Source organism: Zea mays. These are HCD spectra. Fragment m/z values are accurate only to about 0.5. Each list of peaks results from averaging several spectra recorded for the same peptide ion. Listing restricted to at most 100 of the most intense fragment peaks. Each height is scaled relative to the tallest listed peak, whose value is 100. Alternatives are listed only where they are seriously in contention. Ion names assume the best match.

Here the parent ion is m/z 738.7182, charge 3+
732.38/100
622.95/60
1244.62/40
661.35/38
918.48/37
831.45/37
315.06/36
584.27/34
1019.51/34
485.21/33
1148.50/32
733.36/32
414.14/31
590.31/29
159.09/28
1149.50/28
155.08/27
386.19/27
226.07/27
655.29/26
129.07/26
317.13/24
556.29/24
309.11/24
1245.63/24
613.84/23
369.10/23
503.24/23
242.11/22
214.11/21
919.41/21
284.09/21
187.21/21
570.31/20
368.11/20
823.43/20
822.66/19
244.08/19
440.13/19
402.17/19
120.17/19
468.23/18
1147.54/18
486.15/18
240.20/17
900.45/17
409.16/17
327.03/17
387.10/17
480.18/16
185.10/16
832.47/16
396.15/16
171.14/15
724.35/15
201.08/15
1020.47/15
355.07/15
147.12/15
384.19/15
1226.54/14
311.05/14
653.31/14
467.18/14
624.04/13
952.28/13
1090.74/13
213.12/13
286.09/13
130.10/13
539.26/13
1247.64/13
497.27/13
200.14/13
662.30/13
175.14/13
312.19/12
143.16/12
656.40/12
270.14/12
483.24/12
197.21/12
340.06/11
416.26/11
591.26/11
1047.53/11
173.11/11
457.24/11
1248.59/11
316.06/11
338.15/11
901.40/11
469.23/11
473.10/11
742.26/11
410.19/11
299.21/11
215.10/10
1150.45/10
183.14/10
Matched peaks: y1 at 147.12; y3 at 317.13; y4 at 503.24; y5 at 590.31; y6 at 661.35; y7 at 732.38; y8 at 831.45; y9 at 918.48; y10 at 1019.51; y12 at 1147.54; y13 at 1244.62; y13^2 at 622.95; b2 at 129.07; b3 at 200.14; b4 at 315.06; b5 at 414.14; b6 at 485.21; b7 at 584.27; b8 at 655.29; y2-H2O at 242.11; y3-H2O at 299.21; y9-H2O at 900.45; b5-H2O at 396.15; b6-H2O at 467.18; b9-H2O at 724.35; b10-H2O at 823.43; a5 at 386.19; a6 at 457.24; a7 at 556.29; immonium W at 159.09; y5 isotope at 591.26; b8 isotope at 656.40; y6 isotope at 662.30; y7 isotope at 733.36; y8 isotope at 832.47; y9-H2O isotope at 901.40; y9 isotope at 919.41; y10 isotope at 1020.47; y13 isotope at 1245.63
Sequence: AGADVAVASVEPGATSVAASWGIK (99%)
Chemical formula: C97H156N26O33
Matched intensity: 51%
Cleavages seen: 18 of 23